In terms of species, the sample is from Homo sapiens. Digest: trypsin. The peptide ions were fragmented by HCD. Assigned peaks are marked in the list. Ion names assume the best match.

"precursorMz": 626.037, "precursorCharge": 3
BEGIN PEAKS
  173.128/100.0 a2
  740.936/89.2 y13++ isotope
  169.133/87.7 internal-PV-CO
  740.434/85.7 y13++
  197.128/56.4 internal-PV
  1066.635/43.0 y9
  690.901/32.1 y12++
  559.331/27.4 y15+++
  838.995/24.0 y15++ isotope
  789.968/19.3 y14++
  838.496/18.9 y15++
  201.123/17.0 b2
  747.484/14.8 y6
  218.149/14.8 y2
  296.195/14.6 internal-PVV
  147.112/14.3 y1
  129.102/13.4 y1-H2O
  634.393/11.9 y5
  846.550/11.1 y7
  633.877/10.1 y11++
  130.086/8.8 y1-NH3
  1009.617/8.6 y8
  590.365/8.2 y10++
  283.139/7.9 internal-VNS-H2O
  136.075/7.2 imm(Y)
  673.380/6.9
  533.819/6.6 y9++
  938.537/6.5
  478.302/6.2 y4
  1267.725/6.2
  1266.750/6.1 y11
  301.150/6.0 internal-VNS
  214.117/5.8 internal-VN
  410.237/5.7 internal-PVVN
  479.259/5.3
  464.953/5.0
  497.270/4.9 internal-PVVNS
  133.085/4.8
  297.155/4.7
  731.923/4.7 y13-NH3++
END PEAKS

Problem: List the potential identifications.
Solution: SLPVVNSIGYVLRFLAK - 99%